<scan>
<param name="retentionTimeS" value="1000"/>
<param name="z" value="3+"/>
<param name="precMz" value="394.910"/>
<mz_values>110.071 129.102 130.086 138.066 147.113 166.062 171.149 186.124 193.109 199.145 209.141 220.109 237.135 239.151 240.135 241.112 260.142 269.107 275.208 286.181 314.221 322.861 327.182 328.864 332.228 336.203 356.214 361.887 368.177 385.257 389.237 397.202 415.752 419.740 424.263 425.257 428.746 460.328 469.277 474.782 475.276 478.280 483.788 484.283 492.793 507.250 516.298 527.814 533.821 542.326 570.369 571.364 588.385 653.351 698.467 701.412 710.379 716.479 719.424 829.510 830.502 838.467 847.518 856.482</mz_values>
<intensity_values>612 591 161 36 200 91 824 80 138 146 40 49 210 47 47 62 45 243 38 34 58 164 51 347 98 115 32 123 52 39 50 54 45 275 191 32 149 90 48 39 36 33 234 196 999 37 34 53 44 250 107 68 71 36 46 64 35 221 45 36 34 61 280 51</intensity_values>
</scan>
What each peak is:
y8++	492.793
a2	171.149
Imm-H	110.071
y1-H2O	129.102
y8+++	328.864
y7	847.518
y9++	542.326
int(HM)	269.107
y6	716.479
int(VH)	237.135
y1	147.113
y8-NH3++	484.283
y7++	424.263
y1-NH3	130.086
b2	199.145
y9+++	361.887
b3	336.203
y3	332.228
y4	460.328
int(KG)	186.124
y5	588.385
int(HM-CO)	241.112
y3-H2O	314.221
int(HMK)	397.202
int(VHM)	368.177
parent-NH3+++	389.237
int(MK)	260.142
y7-NH3++	415.752
int(VH-CO)	209.141
int(KQK)	385.257
y2	275.208
int(MKQK)	516.298
y5-NH3++	286.181
Rank 1: VVHMKQKGKK 99%
Elemental formula: C52H95N17O12S
Monoisotopic mass: 1181.7067 Da
Matched intensity: 75%
Organism: Homo sapiens
Precursor neutral mass: 1181.708 Da
Residues the ladder does not order: none

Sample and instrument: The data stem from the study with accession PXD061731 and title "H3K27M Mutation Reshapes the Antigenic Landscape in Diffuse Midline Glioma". Species of origin: Homo sapiens. Cell pellets lysed in CHAPS buffer; HLA-I complexes immunoprecipitated with W6/32 on magnetic protein A beads; acid elution, C18 cleanup, stepwise acetonitrile fractions pooled into three pools; nanoLC C18 90-min gradient, Orbitrap Exploris 480 DDA, HCD. Sample details: strain: BT245; material: cells; genotype: H3K27M knockout (mutant H3F3A allele disrupted); health: diffuse midline glioma, H3K27-altered; treatment: untreated; medium: tumour stem medium; extract: HLA class I immunoprecipitation (W6/32). Digestion: none; peptides measured without protease treatment. Fragmentation was carried out by HCD, with Orbitrap Exploris 480 as the instrument.